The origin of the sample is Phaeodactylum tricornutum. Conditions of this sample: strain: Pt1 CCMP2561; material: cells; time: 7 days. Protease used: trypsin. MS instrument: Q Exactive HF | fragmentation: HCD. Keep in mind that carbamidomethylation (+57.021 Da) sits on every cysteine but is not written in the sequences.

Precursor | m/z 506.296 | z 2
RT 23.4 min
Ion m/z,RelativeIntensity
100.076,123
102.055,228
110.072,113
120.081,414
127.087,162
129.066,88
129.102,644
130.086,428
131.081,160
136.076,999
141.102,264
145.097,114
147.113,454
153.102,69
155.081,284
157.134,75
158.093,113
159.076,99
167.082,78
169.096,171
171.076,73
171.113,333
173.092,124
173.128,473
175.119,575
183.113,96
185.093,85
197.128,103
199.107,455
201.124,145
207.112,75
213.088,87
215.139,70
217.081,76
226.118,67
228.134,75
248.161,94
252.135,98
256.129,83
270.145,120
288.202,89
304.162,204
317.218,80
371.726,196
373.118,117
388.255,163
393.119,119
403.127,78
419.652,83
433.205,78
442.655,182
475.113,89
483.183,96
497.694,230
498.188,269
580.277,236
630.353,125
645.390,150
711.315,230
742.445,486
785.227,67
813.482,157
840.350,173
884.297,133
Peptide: TPAPGTVAGLK [high, 99%]
Molecular formula: C45H78N12O14 | Monoisotopic mass: 1010.5760 Da | Matched intensity: 33% | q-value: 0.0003 | Order not shown by the fragments: T1-P2, G5-V7, G9-L10
Annotation: 129.10: y_1-18, 130.09: y_1-17, 147.11: y_1, 171.11: a_2, 199.11: b_2, 226.12: int. APG, 228.13: int. VAG, 252.14: b_3-18, 256.13: int. PGT, 270.15: b_3, 317.22: y_3, 371.73: y_8(2+), 388.26: y_4, 645.39: y_7, 742.45: y_8, 813.48: y_9